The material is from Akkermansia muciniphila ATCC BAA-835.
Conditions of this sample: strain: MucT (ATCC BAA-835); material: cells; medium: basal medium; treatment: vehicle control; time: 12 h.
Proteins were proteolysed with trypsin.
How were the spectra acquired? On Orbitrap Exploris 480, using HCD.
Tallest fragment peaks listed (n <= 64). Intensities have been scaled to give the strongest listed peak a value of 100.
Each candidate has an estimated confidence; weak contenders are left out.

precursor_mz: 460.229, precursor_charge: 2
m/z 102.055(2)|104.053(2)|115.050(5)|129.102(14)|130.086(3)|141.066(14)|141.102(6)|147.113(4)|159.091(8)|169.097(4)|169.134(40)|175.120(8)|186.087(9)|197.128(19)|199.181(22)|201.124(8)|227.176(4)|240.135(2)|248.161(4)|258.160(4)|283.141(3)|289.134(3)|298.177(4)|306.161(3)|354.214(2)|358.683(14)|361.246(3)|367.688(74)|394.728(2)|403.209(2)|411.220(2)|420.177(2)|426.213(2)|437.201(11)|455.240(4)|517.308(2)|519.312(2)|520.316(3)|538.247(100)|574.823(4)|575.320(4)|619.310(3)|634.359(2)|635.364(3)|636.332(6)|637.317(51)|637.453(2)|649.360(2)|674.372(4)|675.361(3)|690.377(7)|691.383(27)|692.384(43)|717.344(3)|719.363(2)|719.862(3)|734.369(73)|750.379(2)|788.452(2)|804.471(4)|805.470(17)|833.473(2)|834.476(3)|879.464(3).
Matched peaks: 175.120 is y1 +R; 306.161 is y2 +M; 437.201 is y3 +M; 538.247 is y4 +T; 637.317 is y5 +V; 734.369 is y6 +P; 367.688 is y6++; 403.209 is y7++ +A; 115.050 is b2 +GG; 186.087 is b3 +A; 283.141 is b4 +P; 289.134 is y2-NH3; 420.177 is y3-NH3; 619.310 is y5-H2O; 717.344 is y6-NH3; 358.683 is y6-H2O++; 141.102 is internal AP-CO; 169.097 is internal AP; 169.134 is internal PV-CO; 197.128 is internal PV; 201.124 is internal VT; 298.177 is internal PVT; 104.053 is imm. M
Sequence: GGAPVTMMR
Estimated probability: 0.99
Other contenders: none
Modified residues: none
Chemical formula: C37H66N12O11S2
Bonds covered: 7 of 8
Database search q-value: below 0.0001
From protein: L-fucose isomerase (fucI, B2UN39)
Order not fixed by the main ion series: none